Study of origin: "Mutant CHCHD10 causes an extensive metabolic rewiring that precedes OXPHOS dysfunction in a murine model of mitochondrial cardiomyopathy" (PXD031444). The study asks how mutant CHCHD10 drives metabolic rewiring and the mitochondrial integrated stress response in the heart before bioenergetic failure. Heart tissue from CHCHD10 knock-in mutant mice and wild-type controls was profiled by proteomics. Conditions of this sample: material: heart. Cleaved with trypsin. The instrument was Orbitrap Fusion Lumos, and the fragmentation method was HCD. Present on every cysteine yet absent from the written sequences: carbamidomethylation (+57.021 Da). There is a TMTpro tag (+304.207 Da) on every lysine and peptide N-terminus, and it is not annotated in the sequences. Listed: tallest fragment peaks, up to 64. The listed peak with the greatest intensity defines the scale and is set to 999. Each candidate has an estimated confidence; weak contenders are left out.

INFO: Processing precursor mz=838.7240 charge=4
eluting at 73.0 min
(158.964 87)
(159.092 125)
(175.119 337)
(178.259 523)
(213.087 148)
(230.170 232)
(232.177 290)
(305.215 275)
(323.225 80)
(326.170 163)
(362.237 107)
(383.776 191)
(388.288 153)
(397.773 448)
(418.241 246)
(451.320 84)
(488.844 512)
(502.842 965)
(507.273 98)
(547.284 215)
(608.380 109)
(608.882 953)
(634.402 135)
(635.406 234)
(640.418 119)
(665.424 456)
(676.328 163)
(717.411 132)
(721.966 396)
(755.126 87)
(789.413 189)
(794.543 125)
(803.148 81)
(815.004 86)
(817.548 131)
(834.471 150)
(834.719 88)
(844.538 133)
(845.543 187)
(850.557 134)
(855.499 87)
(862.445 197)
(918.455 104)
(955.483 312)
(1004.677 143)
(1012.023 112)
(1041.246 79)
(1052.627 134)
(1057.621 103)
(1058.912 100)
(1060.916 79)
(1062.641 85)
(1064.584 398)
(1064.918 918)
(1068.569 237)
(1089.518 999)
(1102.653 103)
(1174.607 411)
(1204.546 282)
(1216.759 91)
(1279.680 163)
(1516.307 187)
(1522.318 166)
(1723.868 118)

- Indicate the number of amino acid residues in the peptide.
  Its length is 22 residues.

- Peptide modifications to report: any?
  Modifications to report: none.

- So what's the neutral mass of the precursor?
  Evaluating 4 × (m/z − 1.00728) gives 3350.867 Da.

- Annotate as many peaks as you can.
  [(159.09, "immonium W"), (175.12, "y1"), (213.09, "internal-PD"), (305.22, "cleaved tag"), (326.17, "internal-IPD"), (362.24, "b1"), (397.77, "b2 2+"), (418.24, "y4"), (502.84, "b4 2+"), (547.28, "y5"), (608.88, "b6 2+"), (665.42, "b7 2+"), (676.33, "y6"), (721.97, "b8 2+"), (755.13, "b12 3+"), (789.41, "y7"), (794.54, "b2"), (815.00, "b9 2+"), (834.47, "precursor-NH3 4+"), (834.72, "precursor-NH3 4+ isotope"), (862.45, "y13 2+"), (918.46, "y8"), (955.48, "y14 2+"), (1004.68, "b4"), (1012.02, "y15 2+"), (1068.57, "y16 2+"), (1089.52, "y10"), (1174.61, "y18 2+"), (1204.55, "y11"), (1216.76, "b6"), (1279.68, "y20 2+"), (1723.87, "y13")]

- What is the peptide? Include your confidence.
  GKPIPDIIWSKDGNELEETAAR (prob. 99%)

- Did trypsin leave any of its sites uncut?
  1, C-terminal to K11.

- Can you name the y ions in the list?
  y1, y4, y5, y6, y7, y8, y10, y11, y13, y14, y15, y16, y18 and y20.